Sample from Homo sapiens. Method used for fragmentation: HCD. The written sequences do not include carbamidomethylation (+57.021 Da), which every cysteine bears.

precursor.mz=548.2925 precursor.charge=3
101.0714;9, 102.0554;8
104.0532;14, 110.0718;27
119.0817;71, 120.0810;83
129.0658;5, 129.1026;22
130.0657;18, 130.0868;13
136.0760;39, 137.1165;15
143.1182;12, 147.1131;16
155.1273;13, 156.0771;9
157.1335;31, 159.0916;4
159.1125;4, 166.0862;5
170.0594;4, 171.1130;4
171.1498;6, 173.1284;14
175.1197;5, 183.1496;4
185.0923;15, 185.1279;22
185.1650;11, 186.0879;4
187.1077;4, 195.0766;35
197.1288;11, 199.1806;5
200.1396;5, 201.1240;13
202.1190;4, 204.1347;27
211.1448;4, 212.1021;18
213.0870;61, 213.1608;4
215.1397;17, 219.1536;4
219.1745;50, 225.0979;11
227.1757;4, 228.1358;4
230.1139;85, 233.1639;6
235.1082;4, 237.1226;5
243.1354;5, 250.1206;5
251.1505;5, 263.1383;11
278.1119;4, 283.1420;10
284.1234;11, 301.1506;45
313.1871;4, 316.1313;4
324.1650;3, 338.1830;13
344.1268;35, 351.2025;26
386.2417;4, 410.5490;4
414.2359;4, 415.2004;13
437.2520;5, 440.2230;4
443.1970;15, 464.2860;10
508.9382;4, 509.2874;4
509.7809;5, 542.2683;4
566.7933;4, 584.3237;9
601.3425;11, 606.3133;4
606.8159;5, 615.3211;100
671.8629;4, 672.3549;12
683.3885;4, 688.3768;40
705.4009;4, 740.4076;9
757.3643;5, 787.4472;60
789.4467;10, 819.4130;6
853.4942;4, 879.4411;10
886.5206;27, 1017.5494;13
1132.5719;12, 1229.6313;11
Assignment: TQALPDMVVSHLFGK
Match confidence: very high, 99%
Calculated mass: 1641.8549 Da; Error: +0.5 ppm; Protein match: Protein NDRG1 (NDRG1, Q92597); Protein positions: 184-198; Precursor neutral mass: 1641.856 Da
Peaks accounted for: Imm-Q (101.0714) | Imm-M (104.0532) | Imm-H (110.0718) | Imm-F (120.0810) | y1-H2O (129.1026) | y1-NH3 (130.0868) | y1 (147.1131) | int(AL-CO) (157.1335) | int(LP-CO) (183.1496) | int(AL) (185.1279) | y2-NH3 (187.1077) | a2 (202.1190) | y2 (204.1347) | int(LP) (211.1448) | b2-H2O (212.1021) | b2-NH3 (213.0870) | int(SH) (225.0979) | b2 (230.1139) | int(HL) (251.1505) | b3-H2O (283.1420) | b3-NH3 (284.1234) | b3 (301.1506) | int(QAL) (313.1871) | int(VSH) (324.1650) | int(SHL) (338.1830) | int(PDM) (344.1268) | y3 (351.2025) | a4 (386.2417) | b4 (414.2359) | int(VSHL) (437.2520) | int(PDMV) (443.1970) | y4 (464.2860) | y9++ (509.2874) | int(PDMVV) (542.2683) | y10++ (566.7933) | y5-NH3 (584.3237) | y5 (601.3425) | y11-H2O++ (606.3133) | y11-NH3++ (606.8159) | y11++ (615.3211) | y12++ (671.8629) | y6 (688.3768) | b7 (757.3643) | y7 (787.4472) | y8 (886.5206) | y9 (1017.5494) | y10 (1132.5719) | y11 (1229.6313)